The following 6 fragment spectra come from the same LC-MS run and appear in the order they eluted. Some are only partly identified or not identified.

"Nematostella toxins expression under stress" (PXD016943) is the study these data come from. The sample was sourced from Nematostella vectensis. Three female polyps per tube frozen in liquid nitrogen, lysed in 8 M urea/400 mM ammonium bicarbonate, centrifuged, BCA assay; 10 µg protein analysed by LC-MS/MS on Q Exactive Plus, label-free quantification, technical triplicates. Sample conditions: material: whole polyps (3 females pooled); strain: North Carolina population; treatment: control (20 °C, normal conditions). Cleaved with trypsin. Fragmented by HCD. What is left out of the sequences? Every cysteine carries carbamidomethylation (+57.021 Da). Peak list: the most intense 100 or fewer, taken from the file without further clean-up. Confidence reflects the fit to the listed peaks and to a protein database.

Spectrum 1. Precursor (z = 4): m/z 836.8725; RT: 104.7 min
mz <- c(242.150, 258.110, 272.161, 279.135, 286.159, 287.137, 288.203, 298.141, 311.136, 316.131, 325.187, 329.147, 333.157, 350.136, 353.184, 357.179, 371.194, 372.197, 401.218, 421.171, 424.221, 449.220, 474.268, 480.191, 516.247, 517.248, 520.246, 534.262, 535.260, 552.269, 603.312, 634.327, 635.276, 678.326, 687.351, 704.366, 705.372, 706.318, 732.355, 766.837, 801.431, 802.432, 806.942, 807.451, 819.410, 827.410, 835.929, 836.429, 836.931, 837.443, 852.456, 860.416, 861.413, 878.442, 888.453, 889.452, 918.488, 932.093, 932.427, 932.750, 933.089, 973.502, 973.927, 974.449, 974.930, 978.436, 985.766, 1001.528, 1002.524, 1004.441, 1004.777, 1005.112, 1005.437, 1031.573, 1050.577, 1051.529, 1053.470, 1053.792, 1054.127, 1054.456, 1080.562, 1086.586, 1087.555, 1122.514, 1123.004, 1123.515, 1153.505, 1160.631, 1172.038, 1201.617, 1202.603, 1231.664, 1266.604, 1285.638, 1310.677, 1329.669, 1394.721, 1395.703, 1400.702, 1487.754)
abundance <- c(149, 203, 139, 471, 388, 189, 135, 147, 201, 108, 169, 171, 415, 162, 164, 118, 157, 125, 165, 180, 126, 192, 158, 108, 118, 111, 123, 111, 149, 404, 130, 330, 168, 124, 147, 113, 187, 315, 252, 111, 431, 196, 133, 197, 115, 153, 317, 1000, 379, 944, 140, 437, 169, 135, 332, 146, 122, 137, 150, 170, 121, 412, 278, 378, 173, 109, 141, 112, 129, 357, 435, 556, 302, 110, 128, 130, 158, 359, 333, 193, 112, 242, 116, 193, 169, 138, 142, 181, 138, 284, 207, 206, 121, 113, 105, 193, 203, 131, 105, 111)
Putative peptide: NAFGCFDEEGDGRIHEDKLCDMLTSVGDR selected as M+1 (0.85)
Stretches of unproven order: N1-A2, G4-C5, F6-D11, G12-K18, C20-D21, M22-L23, T24-R29
Assignments: 316.131 = b3-NH3, 333.157 = b3, 516.247 = y5-NH3, 517.248 = y5-NH3 iso1, 634.327 = y6, 878.442 = y8, 932.093 = y24 3+, 932.427 = y24 3+ iso1, 1004.441 = y26 3+, 1004.777 = y26 3+ iso1, 1005.112 = y26 3+ iso2, 1005.437 = y26 3+ iso3, 1051.529 = y18 2+, 1053.470 = y27 3+, 1153.505 = y10, 1266.604 = y11

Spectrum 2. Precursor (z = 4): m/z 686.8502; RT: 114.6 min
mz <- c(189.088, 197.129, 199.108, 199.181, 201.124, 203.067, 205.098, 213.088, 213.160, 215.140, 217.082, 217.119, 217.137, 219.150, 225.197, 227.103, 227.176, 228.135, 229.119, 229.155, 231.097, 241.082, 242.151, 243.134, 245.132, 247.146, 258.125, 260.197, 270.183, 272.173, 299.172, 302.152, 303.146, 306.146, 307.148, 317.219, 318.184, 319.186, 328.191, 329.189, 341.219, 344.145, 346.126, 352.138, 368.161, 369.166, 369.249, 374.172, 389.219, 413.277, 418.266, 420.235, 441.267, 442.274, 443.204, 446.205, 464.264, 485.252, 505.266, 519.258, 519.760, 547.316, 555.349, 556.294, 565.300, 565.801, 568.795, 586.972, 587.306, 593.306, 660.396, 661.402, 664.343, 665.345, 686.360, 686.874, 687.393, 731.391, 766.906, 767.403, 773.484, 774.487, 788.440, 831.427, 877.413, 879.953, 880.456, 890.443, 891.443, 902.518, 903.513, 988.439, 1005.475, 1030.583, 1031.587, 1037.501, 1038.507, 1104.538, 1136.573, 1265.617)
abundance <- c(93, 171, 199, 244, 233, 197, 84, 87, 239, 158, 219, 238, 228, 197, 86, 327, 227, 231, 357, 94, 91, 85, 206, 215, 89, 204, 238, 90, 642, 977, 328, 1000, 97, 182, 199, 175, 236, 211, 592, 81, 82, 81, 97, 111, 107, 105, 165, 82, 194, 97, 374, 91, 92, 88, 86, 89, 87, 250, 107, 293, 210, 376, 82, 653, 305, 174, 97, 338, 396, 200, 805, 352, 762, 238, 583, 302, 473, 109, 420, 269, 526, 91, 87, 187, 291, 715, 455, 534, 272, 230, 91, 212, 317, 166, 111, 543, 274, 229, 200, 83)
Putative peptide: AAIHAEAPEFVEMSTEQEILETGIK selected as M+1 (0.99)
Stretches of unproven order: A1-A5, P8-E9, M13-E16, I24-K25
Assignments: 201.124 = y4-NH3 2+, 260.197 = y2, 317.219 = y3, 374.172 = int(PEF), 418.266 = y4, 464.264 = b5, 519.258 = b10 2+, 519.760 = b10 2+ iso1, 547.316 = y5, 568.795 = b11 2+, 593.306 = b6, 660.396 = y6, 661.402 = y6 iso1, 664.343 = b7, 665.345 = b7 iso1, 773.484 = y7, 774.487 = y7 iso1, 890.443 = b9, 891.443 = b9 iso1, 902.518 = y8, 1030.583 = y9, 1031.587 = y9 iso1, 1037.501 = b10, 1038.507 = b10 iso1, 1136.573 = b11, 1265.617 = b12

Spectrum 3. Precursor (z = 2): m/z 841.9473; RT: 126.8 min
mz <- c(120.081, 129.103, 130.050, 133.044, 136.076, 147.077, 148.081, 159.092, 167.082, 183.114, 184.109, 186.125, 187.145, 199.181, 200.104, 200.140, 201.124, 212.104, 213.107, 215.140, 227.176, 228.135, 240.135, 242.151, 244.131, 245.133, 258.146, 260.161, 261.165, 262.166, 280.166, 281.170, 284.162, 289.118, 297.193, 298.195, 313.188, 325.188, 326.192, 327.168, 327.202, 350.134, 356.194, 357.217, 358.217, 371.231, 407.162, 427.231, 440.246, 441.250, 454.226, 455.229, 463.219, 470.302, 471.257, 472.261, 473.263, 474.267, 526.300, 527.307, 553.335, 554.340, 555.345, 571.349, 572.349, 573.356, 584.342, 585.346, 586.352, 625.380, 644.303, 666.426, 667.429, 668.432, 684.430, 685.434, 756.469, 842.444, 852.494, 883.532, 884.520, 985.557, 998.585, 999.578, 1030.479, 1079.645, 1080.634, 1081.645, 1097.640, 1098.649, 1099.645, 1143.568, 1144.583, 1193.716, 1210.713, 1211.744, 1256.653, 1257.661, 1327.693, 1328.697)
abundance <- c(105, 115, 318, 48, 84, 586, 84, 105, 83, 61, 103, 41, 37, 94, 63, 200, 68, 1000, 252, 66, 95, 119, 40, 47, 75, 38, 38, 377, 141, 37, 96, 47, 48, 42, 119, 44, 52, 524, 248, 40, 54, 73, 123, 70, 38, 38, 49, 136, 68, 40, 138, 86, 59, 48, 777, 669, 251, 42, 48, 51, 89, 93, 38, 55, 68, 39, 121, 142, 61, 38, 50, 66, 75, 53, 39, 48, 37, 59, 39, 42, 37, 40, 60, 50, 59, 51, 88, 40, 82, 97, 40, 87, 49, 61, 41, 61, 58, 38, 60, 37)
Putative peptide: NLQAIIDTAVNYGKY (0.65)
Assignments: 136.076 = Y immonium, 200.140 = a2, 228.135 = b2, 356.194 = b3, 427.231 = b4, 644.303 = y5, 1030.479 = y9, 1143.568 = y10, 1256.653 = y11, 1257.661 = y11 iso1, 1327.693 = y12, 1328.697 = y12 iso1

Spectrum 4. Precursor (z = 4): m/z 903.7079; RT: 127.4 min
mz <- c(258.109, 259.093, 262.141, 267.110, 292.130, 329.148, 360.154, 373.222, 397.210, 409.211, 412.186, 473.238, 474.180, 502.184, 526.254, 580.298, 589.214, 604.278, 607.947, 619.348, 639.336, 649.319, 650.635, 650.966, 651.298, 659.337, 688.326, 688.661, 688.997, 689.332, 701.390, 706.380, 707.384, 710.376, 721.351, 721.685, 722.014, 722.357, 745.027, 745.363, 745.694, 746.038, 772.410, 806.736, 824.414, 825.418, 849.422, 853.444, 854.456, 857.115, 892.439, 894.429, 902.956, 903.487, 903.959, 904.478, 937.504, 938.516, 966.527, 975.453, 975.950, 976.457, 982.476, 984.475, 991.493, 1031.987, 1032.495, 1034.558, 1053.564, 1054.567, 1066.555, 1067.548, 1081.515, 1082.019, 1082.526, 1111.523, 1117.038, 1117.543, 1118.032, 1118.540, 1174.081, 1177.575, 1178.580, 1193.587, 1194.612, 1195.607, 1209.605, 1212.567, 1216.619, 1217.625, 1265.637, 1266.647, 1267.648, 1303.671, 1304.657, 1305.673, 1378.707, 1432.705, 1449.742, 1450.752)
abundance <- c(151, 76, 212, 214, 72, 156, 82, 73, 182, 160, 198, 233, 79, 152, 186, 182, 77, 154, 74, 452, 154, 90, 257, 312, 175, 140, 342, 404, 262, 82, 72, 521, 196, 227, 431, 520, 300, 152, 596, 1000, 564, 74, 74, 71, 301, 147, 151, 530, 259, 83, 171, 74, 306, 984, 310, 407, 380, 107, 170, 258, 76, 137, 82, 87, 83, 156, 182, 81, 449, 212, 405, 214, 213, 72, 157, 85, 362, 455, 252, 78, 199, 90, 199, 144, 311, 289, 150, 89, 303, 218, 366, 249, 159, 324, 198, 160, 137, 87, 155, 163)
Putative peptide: HEAFESDLAAHQDRVDQIVAIAQELNALEYSK selected as M+1 (0.90)
Stretches of unproven order: H1-E2, A3-D16, Y30-K32
Assignments: 267.110 = b2, 329.148 = int(AQE), 397.210 = y3, 526.254 = y4, 607.947 = b16 3+, 639.336 = y5, 650.635 = b17 3+, 650.966 = b17 3+ iso1, 651.298 = b17 3+ iso2, 688.326 = b18 3+, 688.661 = b18 3+ iso1, 688.997 = b18 3+ iso2, 689.332 = b18 3+ iso3, 710.376 = y6, 721.351 = b19 3+, 721.685 = b19 3+ iso1, 722.014 = b19 3+ iso2, 745.027 = b20 3+, 745.363 = b20 3+ iso1, 745.694 = b20 3+ iso2, 824.414 = y7, 825.418 = y7 iso1, 937.504 = y8, 938.516 = y8 iso1, 975.453 = b17 2+, 975.950 = b17 2+ iso1, 976.457 = b17 2+ iso2, 991.493 = b27 3+, 1031.987 = b18 2+, 1032.495 = b18 2+ iso1, 1066.555 = y9, 1081.515 = b19 2+, 1082.019 = b19 2+ iso1, 1082.526 = b19 2+ iso2, 1117.038 = b20 2+, 1117.543 = b20 2+ iso1, 1177.575 = y10-NH3, 1178.580 = y10-NH3 iso1, 1194.612 = y10, 1195.607 = y10 iso1, 1265.637 = y11, 1266.647 = y11 iso1, 1267.648 = y11 iso2, 1378.707 = y12, 1449.742 = y13, 1450.752 = y13 iso1

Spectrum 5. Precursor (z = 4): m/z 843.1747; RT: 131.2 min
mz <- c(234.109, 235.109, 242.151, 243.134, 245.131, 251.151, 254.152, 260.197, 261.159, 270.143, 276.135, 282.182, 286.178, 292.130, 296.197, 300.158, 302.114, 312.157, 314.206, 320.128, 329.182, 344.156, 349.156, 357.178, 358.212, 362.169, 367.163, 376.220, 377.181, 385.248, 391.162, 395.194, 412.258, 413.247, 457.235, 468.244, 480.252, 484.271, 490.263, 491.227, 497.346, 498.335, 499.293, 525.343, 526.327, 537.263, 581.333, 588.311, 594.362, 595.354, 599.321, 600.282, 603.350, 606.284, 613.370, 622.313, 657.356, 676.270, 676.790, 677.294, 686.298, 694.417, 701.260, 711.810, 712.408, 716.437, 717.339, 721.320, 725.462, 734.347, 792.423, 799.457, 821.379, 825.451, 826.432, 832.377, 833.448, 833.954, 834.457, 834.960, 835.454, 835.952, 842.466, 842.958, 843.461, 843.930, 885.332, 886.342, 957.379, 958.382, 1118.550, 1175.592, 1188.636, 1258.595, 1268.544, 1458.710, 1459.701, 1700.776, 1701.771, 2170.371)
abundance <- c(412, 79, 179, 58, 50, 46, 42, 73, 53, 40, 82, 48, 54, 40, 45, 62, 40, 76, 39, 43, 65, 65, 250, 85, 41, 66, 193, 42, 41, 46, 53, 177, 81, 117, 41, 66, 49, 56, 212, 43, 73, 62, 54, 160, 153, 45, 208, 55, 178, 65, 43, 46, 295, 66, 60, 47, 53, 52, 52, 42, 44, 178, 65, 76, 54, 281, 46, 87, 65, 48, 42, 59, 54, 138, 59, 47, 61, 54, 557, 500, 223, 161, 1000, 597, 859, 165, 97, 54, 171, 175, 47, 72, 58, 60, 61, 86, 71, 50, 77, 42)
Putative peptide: KAFDDYGCPDVTALFPPGDIGGASSLIINQTK selected as M+2 (0.90)
Stretches of unproven order: K1-C8, P9-V11, T12-F15, P16-L26, Q30-K32
Assignments: 286.178 = int(TAL), 312.157 = int(PDV), 344.156 = int(NQT), 358.212 = y3-H2O, 367.163 = int(PPGD), 376.220 = y3, 385.248 = int(VTAL), 480.252 = int(PPGDI), 490.263 = y4, 603.350 = y5, 676.790 = b12-NH3 2+, 677.294 = b12-NH3 2+ iso1, 711.810 = b13-H2O 2+, 716.437 = y6, 825.451 = y17-H2O 2+, 834.457 = y17 2+, 834.960 = y17 2+ iso1, 957.379 = b8, 958.382 = b8 iso1, 1268.544 = b11, 1700.776 = b15, 1701.771 = b15 iso1

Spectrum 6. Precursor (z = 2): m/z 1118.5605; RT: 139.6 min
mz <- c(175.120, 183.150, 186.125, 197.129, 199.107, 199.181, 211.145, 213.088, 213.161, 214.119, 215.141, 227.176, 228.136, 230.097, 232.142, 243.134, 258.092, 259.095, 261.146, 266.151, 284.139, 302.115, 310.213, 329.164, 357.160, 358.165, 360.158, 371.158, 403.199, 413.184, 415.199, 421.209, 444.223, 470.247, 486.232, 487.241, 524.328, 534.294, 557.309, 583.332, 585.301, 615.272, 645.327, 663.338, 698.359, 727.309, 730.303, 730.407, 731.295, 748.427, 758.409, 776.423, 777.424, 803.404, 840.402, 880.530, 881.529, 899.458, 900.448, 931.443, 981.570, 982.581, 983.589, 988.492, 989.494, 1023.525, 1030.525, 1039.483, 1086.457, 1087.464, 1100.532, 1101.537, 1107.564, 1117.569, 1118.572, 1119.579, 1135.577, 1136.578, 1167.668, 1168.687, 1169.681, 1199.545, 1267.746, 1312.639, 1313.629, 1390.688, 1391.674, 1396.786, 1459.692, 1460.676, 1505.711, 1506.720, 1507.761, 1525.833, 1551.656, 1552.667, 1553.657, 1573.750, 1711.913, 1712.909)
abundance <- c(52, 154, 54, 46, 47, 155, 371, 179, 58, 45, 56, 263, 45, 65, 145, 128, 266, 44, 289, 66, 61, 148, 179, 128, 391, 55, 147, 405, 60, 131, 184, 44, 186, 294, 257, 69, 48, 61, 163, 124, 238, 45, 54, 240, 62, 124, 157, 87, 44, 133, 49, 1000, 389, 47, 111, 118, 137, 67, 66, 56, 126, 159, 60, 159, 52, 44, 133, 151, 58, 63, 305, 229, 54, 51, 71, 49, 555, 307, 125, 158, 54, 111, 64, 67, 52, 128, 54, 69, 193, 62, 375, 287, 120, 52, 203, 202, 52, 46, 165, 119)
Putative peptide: KYELELPDFPGTDPCVLLE selected as M+1 (0.99)
Stretches of unproven order: K1-E3, P7-D8, P10-G11, P14-V16, L18-E19
Assignments: 243.134 = y2-H2O, 261.146 = y2, 357.160 = int(PCV), 358.165 = int(PCV) iso1, 360.158 = int(PDF), 371.158 = int(PGTD), 403.199 = b3-H2O, 421.209 = b3, 470.247 = int(PCVL), 534.294 = b4, 583.332 = int(PCVLL), 645.327 = b11 2+, 663.338 = b5, 748.427 = a6, 758.409 = b6-H2O, 776.423 = b6, 777.424 = b6 iso1, 931.443 = b16 2+, 988.492 = b8, 989.494 = b8 iso1, 1100.532 = y10, 1101.537 = y10 iso1, 1135.577 = b9, 1136.578 = b9 iso1, 1390.688 = b12, 1459.692 = y13, 1505.711 = b13, 1506.720 = b13 iso1